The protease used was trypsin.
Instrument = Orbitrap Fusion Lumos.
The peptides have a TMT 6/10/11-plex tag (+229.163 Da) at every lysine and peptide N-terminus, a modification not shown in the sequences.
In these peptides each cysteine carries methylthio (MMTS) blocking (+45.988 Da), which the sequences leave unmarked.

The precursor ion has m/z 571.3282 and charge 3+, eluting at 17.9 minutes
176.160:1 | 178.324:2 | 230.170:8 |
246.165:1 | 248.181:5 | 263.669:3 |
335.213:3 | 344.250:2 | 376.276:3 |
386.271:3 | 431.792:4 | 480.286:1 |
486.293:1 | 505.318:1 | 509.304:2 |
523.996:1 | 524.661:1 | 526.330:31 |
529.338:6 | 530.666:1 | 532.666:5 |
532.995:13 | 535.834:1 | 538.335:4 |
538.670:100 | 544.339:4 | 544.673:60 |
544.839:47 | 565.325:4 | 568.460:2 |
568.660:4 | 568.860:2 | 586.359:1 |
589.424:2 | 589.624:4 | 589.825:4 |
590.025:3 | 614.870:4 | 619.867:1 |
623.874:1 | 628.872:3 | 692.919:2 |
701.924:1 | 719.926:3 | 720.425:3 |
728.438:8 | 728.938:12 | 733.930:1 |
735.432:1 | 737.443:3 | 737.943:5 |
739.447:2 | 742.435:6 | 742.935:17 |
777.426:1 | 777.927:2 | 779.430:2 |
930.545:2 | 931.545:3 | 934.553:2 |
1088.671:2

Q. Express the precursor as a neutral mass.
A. It comes to 1710.963 Da, via (m/z − 1.00728) × 3.

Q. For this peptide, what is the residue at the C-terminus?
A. Lysine (K)

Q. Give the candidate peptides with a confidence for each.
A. RGT(+79.97)PEKEK (prob. 0.99)

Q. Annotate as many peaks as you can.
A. {"precursor-H3PO4^3": 538.67, "y5^2": 544.84, "b3-H3PO4": 526.33, "cleaved tag": 230.17, "y7-H3PO4^2": 614.87, "y3^2": 431.79, "precursor-H2O^3": 565.33, "y1": 376.28, "b3-H3PO4^2": 263.67, "b1": 386.27, "y5": 1088.67, "y2": 505.32, "y6-H3PO4^2": 586.36, "b7-H3PO4^2": 619.87, "y5-H2O^2": 535.83}

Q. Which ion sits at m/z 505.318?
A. That's y2 at m/z 505.318, in other words the last 2 residues (EK), charge 1+.